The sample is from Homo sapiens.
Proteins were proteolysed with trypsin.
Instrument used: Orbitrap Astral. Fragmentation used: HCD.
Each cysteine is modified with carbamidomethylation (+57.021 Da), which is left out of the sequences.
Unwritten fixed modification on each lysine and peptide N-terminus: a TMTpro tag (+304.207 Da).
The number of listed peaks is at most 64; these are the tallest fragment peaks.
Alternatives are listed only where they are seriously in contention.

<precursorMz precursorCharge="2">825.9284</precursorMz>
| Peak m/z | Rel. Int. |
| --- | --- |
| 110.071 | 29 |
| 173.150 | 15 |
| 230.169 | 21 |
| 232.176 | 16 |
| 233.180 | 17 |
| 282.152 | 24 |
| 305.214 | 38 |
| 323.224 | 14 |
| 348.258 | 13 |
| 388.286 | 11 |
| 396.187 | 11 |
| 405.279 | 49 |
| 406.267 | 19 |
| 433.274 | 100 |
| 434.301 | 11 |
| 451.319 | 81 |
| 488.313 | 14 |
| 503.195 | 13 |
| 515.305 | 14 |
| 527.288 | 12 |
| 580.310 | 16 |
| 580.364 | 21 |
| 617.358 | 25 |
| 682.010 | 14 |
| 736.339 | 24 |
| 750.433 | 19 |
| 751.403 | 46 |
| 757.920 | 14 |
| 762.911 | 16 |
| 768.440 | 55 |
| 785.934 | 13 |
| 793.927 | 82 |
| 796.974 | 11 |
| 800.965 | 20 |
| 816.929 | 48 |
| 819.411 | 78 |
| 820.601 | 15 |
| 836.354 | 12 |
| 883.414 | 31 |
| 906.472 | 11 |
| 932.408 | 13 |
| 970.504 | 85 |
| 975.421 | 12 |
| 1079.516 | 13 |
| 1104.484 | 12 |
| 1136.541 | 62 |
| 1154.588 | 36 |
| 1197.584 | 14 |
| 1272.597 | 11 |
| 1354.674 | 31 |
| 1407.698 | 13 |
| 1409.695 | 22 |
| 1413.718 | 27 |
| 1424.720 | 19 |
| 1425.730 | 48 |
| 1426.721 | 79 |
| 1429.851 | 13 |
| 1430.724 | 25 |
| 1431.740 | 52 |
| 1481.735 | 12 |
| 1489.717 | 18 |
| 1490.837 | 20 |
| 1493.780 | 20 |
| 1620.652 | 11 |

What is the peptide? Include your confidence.
QM(ox)TSDSTEK
Assignment confidence: confident

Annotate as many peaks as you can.
433.274 [b1]; 970.504 [y6]; 793.927 [prec-CH4SO 2+]; 451.319 [y1]; 1136.541 [b8-CH4SO]; 768.440 [y4]; 405.279 [a1]; 816.929 [prec-H2O 2+]; 305.214 [intact tag]; 1154.588 [y8-CH4SO]; 883.414 [b5]; 617.358 [b3-CH4SO]; 580.364 [y2]; 750.433 [y4-H2O]; 580.310 [b2]